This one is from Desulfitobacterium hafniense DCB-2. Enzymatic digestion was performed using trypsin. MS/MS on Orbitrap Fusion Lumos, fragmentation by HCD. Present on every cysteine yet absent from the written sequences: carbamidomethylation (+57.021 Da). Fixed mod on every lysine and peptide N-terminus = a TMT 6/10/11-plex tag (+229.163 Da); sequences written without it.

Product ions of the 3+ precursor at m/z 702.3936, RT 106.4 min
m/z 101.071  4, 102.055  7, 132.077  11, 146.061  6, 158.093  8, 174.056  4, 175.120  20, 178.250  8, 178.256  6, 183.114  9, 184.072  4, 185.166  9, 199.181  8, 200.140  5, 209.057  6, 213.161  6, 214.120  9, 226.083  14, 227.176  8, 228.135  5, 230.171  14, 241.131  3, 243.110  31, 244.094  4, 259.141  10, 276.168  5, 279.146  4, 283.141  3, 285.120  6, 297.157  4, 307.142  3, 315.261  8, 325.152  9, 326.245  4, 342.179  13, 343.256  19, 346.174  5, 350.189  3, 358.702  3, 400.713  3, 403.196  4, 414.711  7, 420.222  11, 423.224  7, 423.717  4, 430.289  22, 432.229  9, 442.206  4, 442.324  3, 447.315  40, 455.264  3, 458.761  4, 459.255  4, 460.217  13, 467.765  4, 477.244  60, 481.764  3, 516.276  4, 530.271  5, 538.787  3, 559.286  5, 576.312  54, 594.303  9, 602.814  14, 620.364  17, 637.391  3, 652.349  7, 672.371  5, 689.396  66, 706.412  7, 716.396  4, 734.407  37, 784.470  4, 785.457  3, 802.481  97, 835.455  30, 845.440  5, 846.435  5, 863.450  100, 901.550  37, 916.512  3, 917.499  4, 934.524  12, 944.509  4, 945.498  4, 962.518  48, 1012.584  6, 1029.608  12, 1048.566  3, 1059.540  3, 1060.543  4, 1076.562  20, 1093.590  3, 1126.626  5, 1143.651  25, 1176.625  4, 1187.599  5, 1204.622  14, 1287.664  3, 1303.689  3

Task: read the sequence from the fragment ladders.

A neutral mass of 2104.159 Da follows from the precursor at m/z 702.3936 with charge 3+.

From a start of water plus a proton (19.018), the y ions read from the C-terminal end:
y1 175.120: +156.102 = R
y2 276.168: +101.048 = T
y4 420.222: +144.054 = tentatively G + S, order unknown
y5 477.244: +57.022 = G
y6 576.312: +99.068 = V
y7 689.396: +113.084 = L/I
y8 802.481: +113.085 = L/I
y9 901.550: +99.069 = V
y10 1029.608: +128.058 = Q
y11 1143.651: +114.043 = N
Subtract the last y ion from the whole peptide (MH+): 961.52 = an unresolved gap

b ladder from the N-terminus, baseline proton = 1.007:
b1 343.256: +342.249 = L/I with the terminal +229.16
b2 430.289: +87.033 = S
b3 620.364: +190.075 = W(+3.99)
b4 734.407: +114.043 = N
b5 863.450: +129.043 = E
b6 962.518: +99.068 = V
b7 1076.562: +114.044 = N
b8 1204.622: +128.060 = Q
b9 1303.689: +99.067 = V

Partial sequence: LSW(kyn)NEVNQVLLVG<144.054>TR. Mass does not tell L from I, so L stands for either.

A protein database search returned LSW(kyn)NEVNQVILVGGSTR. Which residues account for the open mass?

Gap 144.054 -> GS (144.053)
Whole peptide: calculated 2104.148 Da, measured 2104.159.

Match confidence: 90%
Ion assignments:
* 101.071 = imm Q
* 102.055 = imm E
* 158.093 = y1-NH3
* 175.120 = y1
* 185.166 = int VI-CO
* 199.181 = int IL-CO
* 200.140 = int QV-CO
* 213.161 = int VI
* 214.120 = int VN
* 226.083 = int NE-H2O
* 227.176 = int IL
* 228.135 = int QV
* 230.171 = cleaved tag
* 243.110 = int NQ
* 244.094 = int NE
* 259.141 = y2-NH3
* 276.168 = y2
* 315.261 = a1
* 326.245 = int VIL
* 342.179 = int VNQ
* 343.256 = b1
* 346.174 = y3-NH3
* 403.196 = y4-NH3
* 420.222 = y4
* 430.289 = b2
* 455.264 = int NQVI
* 460.217 = y5-NH3
* 477.244 = y5
* 559.286 = y6-NH3
* 576.312 = y6
* 620.364 = b3
* 672.371 = y7-NH3
* 689.396 = y7
* 706.412 = a4
* 716.396 = b4-H2O
* 734.407 = b4
* 784.470 = y8-H2O
* 785.457 = y8-NH3
* 802.481 = y8
* 835.455 = a5
* 845.440 = b5-H2O
* 863.450 = b5
* 901.550 = y9
* 934.524 = a6
* 944.509 = b6-H2O
* 945.498 = b6-NH3
* 962.518 = b6
* 1012.584 = y10-NH3
* 1029.608 = y10
* 1048.566 = a7
* 1059.540 = b7-NH3
* 1060.543 = b7-NH3 M+1
* 1076.562 = b7
* 1126.626 = y11-NH3
* 1143.651 = y11
* 1176.625 = a8
* 1187.599 = b8-NH3
* 1204.622 = b8
* 1303.689 = b9